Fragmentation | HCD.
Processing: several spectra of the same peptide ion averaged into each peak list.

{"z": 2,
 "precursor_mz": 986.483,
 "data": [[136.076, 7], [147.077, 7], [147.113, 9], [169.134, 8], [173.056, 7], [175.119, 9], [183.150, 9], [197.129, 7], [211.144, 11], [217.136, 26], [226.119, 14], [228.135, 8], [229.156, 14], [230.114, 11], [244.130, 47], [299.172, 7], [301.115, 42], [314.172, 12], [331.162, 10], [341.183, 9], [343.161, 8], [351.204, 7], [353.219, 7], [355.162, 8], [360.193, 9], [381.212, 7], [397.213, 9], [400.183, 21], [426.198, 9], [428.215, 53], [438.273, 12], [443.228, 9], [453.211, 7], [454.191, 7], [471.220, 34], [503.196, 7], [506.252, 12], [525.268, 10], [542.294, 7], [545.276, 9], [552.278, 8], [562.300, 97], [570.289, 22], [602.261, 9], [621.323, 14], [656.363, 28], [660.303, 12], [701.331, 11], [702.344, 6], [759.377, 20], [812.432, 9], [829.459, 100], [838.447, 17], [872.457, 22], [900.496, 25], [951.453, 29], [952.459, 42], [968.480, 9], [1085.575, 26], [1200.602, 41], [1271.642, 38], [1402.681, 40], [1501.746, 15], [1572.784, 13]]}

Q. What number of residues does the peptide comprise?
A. The peptide is 20 residues long.

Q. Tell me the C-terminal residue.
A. Lysine, written K.

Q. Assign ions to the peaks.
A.
* 147.11 = y1
* 351.20 = y3
* 562.30 = y5
* 829.46 = y8
* 900.50 = y9
* 1085.58 = y11
* 1200.60 = y12
* 1271.64 = y13
* 1402.68 = y14
* 1501.75 = y15
* 1572.78 = y16
* 173.06 = b2
* 301.12 = b3
* 400.18 = b4
* 471.22 = b5
* 570.29 = b6
* 701.33 = b7
* 545.28 = y5-NH3
* 812.43 = y8-NH3
* 453.21 = b5-H2O
* 454.19 = b5-NH3
* 552.28 = b6-H2O
* 443.23 = a5
* 542.29 = a6
* 183.15 = int. LP-CO
* 211.14 = int. LP
* 226.12 = int. APG
* 228.14 = int. QV
* 299.17 = int. QVA
* 343.16 = int. DQV
* 702.34 = b7 isotope

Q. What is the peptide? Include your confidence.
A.
- GDQVAVMAN(+0.98)GQAPGLPNGFK | 0.99

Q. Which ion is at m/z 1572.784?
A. m/z 1572.784 is due to y16, that is, the last 16 residues (AVMANGQAPGLPNGFK), charge 1+.

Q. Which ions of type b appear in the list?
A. b2, b3, b4, b5, b6 and b7.

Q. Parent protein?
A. Membrane-bound lytic murein transglycosylase B (mltB, P41052), residues 268 to 287.

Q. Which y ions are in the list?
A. y1, y3, y5, y8, y9, y11, y12, y13, y14, y15 and y16.